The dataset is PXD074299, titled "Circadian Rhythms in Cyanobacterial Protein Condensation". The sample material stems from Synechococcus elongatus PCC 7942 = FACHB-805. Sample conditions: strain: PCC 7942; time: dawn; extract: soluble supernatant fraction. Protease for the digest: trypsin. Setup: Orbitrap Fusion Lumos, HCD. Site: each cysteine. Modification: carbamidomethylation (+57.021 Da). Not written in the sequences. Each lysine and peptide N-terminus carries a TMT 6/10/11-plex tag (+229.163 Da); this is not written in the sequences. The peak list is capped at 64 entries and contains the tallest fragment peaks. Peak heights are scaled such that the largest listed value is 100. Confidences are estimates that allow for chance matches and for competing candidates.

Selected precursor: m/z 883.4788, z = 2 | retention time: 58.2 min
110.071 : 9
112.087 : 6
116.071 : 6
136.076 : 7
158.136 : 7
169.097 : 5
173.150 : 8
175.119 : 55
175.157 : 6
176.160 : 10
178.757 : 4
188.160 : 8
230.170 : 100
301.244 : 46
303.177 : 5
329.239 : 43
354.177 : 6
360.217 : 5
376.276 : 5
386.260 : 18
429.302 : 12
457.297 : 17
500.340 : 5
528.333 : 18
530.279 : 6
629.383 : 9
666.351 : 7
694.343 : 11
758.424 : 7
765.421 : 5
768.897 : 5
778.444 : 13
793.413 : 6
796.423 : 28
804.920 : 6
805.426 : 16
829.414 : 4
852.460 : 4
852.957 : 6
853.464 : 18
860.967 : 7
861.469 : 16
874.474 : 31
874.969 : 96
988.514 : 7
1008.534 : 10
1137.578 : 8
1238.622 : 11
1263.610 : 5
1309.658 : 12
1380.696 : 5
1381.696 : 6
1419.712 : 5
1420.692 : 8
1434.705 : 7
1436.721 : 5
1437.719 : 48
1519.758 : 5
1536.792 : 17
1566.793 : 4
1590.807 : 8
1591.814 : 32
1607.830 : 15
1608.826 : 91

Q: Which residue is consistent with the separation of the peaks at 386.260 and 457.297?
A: Gap of 71.037 observed, consistent with residue mass 71.037 for alanine (A).

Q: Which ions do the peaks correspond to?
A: 175.12 [y1] | 778.44 [y4] | 1008.53 [y6] | 1137.58 [y7] | 1238.62 [y8] | 1309.66 [y9] | 1380.70 [y10] | 1437.72 [y11] | 329.24 [b1] | 386.26 [b2] | 457.30 [b3] | 528.33 [b4] | 629.38 [b5] | 758.42 [b6] | 988.51 [b8] | 796.42 [b11^2+] | 1419.71 [y11-18] | 1420.69 [y11-17] | 301.24 [a1] | 429.30 [a3] | 500.34 [a4] | 874.47 [parent-18^2+] | 874.97 [parent-17^2+] | 112.09 [imm(R-17)] | 230.17 [intact tag] | 1381.70 [y10 M+1]

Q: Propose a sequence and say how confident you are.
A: {"VGAATETEMKDR": "99%"}

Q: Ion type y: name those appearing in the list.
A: y1, y4, y6, y7, y8, y9, y10 and y11.

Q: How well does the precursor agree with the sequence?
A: m/z (calc) = 883.4796; error = -0.9 ppm.